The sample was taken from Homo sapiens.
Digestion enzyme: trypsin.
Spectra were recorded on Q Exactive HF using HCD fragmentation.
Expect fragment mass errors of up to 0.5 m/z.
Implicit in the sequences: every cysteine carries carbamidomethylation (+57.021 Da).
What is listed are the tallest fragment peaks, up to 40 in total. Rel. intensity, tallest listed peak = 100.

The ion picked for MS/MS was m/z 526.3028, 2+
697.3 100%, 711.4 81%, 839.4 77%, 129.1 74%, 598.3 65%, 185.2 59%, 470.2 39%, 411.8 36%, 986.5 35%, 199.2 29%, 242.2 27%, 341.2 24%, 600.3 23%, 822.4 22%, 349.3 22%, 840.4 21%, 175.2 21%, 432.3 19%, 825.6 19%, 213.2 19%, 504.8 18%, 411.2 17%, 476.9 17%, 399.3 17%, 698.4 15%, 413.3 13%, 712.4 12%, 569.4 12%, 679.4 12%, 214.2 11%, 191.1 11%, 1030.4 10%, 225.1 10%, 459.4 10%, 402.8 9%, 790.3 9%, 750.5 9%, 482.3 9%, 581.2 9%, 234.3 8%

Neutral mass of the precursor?
1050.591 Da, from (m/z − 1.00728) × 2.

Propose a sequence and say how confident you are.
{"VLQLQASHR": "99%"}

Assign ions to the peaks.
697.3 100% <unassigned>, 711.4 81% <y6>, 839.4 77% <y7>, 129.1 74% <unassigned>, 598.3 65% <y5>, 185.2 59% <a2>, 470.2 39% <y4>, 411.8 36% <unassigned>, 986.5 35% <unassigned>, 199.2 29% <unassigned>, 242.2 27% <unassigned>, 341.2 24% <b3>, 600.3 23% <unassigned>, 822.4 22% <y7-NH3>, 349.3 22% <unassigned>, 840.4 21% <y7 iso1>, 175.2 21% <y1>, 432.3 19% <unassigned>, 825.6 19% <unassigned>, 213.2 19% <b2>, 504.8 18% <unassigned>, 411.2 17% <unassigned>, 476.9 17% <y8++>, 399.3 17% <y3>, 698.4 15% <unassigned>, 413.3 13% <unassigned>, 712.4 12% <y6 iso1>, 569.4 12% <unassigned>, 679.4 12% <unassigned>, 214.2 11% <unassigned>, 191.1 11% <unassigned>, 1030.4 10% <unassigned>, 225.1 10% <unassigned>, 459.4 10% <unassigned>, 402.8 9% <unassigned>, 790.3 9% <unassigned>, 750.5 9% <unassigned>, 482.3 9% <unassigned>, 581.2 9% <unassigned>, 234.3 8% <unassigned>